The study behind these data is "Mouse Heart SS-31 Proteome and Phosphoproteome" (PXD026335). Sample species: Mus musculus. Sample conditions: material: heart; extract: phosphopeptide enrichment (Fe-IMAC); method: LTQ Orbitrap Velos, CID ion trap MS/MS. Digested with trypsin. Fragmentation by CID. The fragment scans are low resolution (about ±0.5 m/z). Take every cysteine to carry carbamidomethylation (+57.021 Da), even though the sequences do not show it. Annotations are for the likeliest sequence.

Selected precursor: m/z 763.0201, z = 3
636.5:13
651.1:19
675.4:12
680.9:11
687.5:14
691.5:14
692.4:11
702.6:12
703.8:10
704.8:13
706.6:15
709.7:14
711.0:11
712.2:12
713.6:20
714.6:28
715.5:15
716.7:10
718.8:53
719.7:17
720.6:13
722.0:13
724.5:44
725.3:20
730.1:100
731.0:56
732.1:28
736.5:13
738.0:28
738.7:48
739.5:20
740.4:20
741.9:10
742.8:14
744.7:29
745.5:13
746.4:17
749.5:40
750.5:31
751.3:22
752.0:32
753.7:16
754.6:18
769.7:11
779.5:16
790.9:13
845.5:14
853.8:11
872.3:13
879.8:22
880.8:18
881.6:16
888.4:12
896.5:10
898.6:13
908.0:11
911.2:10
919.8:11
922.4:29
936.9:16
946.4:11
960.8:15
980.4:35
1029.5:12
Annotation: y6+ = 749.5, y13++ = 722.0, y18++ = 980.4, y19++ +V = 1029.5, b8+ or y7-NH3+ = 845.5
Call: DNVSLSQTAASSS[Phospho]PILCVTEK
Match confidence: 45%
Not ruled out: DNVSLSQTAASS[Phospho]SPILCVTEK - 15%; DNVSLSQTAAS[Phospho]SSPILCVTEK - 15%; DNVSLS[Phospho]QTAASSSPILCVTEK - 5%